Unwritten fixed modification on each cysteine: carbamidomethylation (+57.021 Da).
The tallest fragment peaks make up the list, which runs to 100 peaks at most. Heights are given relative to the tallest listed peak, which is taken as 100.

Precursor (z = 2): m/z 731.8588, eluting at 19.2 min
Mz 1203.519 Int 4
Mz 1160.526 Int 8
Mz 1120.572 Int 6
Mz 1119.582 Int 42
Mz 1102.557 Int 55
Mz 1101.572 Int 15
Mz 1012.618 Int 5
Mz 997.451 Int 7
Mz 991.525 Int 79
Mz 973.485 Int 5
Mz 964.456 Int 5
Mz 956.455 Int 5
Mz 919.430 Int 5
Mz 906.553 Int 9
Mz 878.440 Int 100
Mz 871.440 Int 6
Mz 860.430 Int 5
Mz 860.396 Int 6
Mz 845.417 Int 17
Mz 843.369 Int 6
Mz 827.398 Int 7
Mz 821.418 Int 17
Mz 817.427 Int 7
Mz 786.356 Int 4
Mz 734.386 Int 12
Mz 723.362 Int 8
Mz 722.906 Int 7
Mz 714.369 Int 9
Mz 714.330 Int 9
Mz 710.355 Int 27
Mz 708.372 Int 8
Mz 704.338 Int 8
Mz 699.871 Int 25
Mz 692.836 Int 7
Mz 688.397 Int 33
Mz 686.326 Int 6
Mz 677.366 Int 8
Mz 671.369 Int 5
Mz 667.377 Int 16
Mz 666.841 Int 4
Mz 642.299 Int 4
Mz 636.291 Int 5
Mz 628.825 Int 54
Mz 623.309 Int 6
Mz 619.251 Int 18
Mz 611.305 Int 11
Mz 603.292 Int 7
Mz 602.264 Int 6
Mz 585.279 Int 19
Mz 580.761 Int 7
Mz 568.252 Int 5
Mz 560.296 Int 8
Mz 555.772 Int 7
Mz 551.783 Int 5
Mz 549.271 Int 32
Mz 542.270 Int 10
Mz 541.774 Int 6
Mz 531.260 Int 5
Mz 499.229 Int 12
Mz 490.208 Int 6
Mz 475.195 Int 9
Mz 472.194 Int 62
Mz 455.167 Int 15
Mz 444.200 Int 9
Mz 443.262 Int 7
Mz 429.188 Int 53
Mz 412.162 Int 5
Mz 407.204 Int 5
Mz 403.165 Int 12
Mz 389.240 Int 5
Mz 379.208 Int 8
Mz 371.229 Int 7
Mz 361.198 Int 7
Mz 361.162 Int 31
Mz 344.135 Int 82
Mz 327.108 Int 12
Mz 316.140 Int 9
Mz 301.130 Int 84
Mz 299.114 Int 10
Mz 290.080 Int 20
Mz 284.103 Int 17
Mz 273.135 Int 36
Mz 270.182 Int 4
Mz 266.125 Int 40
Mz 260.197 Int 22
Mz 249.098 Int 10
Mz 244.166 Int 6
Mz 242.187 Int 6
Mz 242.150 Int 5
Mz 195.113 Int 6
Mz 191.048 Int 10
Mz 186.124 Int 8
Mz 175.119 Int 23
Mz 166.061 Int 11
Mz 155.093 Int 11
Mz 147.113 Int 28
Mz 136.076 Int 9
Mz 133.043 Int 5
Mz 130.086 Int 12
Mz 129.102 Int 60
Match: (+43.01)-YHQIGSGKCEIK
Certainty: near certain
Monoisotopic mass: 1461.7034 Da
Mass error: -0.3 ppm
Explained intensity: 56%
Protein match: Heterogeneous nuclear ribonucleoprotein D-like (HNRNPDL, O14979)
Stretches of unproven order: none
Fragment matches:
129.102	y1-H2O
130.086	y1-NH3
133.043	immonium C(cam)
136.076	immonium Y
147.113	y1
186.124	int(GK)
242.150	int(QI)
242.187	y2-H2O
260.197	y2
266.125	int(HQ)
290.080	int(CE)
316.140	a2
344.135	b2
371.229	y3-H2O
379.208	int(HQI)
389.240	y3
403.165	int(CEI)
444.200	a3
455.167	b3-NH3
472.194	b3
475.195	int(GKCE)
531.260	y4-H2O
549.271	y4
551.783	y10-NH3^2
560.296	y10^2
568.252	b4-NH3
585.279	b4
602.264	b10^2
628.825	y11^2
642.299	b5
677.366	y5
734.386	y6
786.356	b7
821.418	y7
860.430	y8-H2O
878.440	y8
991.525	y9
1101.572	y10-H2O
1102.557	y10-NH3
1119.582	y10
1203.519	b10

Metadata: The sample derives from Homo sapiens. The sample: clinical group: histologically normal; time: adult; material: natural killer cells; extract: basic reversed-phase peptide fractionation; method: basic reversed-phase fractionation, LTQ Orbitrap Elite; fraction: 23. The digesting enzyme was trypsin. Ion dissociation was performed by HCD.